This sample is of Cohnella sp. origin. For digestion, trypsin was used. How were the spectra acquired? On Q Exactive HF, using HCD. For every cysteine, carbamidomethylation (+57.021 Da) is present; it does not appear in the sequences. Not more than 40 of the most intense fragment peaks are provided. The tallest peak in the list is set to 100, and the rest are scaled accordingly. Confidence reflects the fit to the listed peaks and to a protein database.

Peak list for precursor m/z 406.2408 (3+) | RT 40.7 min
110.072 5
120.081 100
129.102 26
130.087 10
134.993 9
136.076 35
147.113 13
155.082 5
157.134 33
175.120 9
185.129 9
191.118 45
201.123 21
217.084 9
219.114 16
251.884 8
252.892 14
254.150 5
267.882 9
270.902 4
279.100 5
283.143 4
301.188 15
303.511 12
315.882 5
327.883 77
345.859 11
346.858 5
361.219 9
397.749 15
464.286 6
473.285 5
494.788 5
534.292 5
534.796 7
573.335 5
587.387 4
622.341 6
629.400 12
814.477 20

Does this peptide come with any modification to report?
Nope.

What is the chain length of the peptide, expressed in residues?
12 residues in total.

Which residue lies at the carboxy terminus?
Lysine, i.e. K.

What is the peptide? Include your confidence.
AFAIGQSLKPGK
Certainty: 0.99

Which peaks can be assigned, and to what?
147.113  y1 +K
301.188  y3 +PG
629.400  y6 +SLK
814.477  y8 +GQ
464.286  y9^2+ +I
573.335  y11^2+ +FA
219.114  b2 +AF
129.102  y1-H2O
130.087  y1-NH3
191.118  a2
120.081  F immonium

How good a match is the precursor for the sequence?
Using the theoretical m/z of 406.2398, one obtains an error of +2.5 ppm.

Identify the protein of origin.
Putative aldouronate transport system substrate-binding protein (DFP98_12782, A0A3D9IMG8, Cohnella phaseoli), residues 296 to 307.